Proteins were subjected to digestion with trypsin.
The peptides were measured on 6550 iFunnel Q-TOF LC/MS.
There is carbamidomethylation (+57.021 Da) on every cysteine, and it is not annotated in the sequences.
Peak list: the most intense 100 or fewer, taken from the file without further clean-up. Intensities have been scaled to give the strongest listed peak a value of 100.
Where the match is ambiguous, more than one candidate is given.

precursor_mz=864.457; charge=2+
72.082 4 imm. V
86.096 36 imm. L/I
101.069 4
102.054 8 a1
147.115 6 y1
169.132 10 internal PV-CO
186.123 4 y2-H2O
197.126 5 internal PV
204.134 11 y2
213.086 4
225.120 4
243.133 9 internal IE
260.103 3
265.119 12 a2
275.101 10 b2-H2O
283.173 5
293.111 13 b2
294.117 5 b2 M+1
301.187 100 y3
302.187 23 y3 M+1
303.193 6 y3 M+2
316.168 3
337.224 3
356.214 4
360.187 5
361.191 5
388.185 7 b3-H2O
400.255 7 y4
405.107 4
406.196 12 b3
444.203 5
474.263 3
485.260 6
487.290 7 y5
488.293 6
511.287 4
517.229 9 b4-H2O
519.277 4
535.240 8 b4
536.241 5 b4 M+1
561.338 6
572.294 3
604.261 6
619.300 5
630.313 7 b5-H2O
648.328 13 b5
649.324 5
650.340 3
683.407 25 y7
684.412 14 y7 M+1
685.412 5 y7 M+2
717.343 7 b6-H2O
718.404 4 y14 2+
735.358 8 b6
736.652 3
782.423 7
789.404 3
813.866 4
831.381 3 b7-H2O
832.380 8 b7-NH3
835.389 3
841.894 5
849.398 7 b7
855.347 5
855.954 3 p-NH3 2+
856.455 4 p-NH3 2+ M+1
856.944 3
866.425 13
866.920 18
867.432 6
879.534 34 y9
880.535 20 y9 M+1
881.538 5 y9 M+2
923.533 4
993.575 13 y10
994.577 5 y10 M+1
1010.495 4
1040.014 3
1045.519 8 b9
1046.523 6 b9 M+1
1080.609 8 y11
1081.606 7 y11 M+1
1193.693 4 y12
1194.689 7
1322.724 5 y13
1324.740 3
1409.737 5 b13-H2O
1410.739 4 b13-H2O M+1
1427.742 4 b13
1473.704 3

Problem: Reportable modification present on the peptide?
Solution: The answer is no.

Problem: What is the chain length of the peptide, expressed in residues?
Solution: The peptide has 16 residues.

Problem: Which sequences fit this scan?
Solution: EYIELSNPVPVSVPGK
Conf.: 99%

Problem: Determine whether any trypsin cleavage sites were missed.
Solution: No.

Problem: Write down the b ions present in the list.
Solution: b2, b3, b4, b5, b6, b7, b9 and b13.

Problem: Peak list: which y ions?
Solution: y1, y2, y3, y4, y5, y7, y9, y10, y11, y12, y13 and y14.